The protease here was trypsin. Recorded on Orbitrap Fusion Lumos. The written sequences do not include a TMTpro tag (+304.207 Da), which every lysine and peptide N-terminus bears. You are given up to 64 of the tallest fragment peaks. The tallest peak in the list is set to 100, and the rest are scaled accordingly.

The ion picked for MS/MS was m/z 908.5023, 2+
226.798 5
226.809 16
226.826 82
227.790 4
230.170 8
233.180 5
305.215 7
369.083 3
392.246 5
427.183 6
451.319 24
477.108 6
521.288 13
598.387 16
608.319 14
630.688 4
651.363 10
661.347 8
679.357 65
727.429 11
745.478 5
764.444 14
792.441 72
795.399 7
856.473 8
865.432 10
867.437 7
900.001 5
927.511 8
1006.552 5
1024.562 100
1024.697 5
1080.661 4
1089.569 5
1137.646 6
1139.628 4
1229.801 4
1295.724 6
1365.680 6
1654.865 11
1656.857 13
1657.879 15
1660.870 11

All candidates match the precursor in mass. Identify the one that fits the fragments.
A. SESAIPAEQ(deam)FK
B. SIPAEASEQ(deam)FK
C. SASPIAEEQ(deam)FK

Option A: SESAIPAEQ(deam)FK.

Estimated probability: 99%
Fragment ions:
| m/z | ion |
|---|---|
| 305.22 | cleaved tag |
| 392.25 | b1+ |
| 427.18 | internal PAEQ(deam) |
| 451.32 | y1+ |
| 521.29 | b2+ |
| 598.39 | y2+ |
| 608.32 | b3+ |
| 651.36 | a4+ |
| 661.35 | b4-H2O+ |
| 679.36 | b4+ |
| 727.43 | y3+ |
| 764.44 | a5+ |
| 792.44 | b5+ |
| 856.47 | y4+ |
| 927.51 | y5+ |
| 1006.55 | y6-H2O+ |
| 1024.56 | y6+ |
| 1089.57 | b8+ |
| 1137.65 | y7+ |
| 1295.72 | y9+ |
| 1365.68 | b10+ |